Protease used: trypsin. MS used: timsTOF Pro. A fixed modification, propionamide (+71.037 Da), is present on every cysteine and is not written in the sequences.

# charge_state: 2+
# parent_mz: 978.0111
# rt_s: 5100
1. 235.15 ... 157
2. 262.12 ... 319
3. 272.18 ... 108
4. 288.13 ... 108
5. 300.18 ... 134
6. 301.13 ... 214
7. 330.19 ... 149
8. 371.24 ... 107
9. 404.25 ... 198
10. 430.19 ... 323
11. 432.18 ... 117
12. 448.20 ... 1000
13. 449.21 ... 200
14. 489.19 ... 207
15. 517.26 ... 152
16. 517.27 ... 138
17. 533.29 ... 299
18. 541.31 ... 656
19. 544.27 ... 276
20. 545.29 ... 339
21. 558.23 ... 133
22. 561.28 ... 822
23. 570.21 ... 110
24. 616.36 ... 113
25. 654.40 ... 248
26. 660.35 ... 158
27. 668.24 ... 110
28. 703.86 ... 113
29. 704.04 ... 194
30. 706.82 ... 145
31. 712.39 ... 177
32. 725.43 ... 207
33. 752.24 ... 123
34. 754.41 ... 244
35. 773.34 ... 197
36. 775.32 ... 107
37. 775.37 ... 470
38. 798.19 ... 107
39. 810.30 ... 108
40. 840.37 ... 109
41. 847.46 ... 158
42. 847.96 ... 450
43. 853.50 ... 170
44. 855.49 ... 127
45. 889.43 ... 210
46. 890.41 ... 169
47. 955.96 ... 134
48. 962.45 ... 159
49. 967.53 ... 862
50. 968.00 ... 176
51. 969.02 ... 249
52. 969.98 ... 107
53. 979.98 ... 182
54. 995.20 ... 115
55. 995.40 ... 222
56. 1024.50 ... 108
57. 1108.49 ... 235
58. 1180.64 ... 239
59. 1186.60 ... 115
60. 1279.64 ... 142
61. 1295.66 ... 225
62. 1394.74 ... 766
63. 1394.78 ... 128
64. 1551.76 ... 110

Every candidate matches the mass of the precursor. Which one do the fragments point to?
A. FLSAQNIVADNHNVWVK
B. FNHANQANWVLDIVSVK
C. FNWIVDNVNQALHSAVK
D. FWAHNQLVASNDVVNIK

The answer is C. b and y ions matched: 0 for A, 3 for B, 18 for C and 0 for D.

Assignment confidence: secure
Peak identities:
- b2, 262.12
- int. NW, 301.13
- y4, 404.25
- b3-H2O, 430.19
- b3, 448.20
- a4, 533.29
- y5, 541.31
- b4, 561.28
- y6, 654.40
- b5, 660.35
- y7, 725.43
- y14^2, 754.41
- b6, 775.37
- y15^2, 847.46
- y8, 853.50
- b7, 889.43
- y9, 967.53
- parent-H2O^2, 969.02
- y11, 1180.64
- y12, 1295.66
- y13, 1394.74
- b13, 1551.76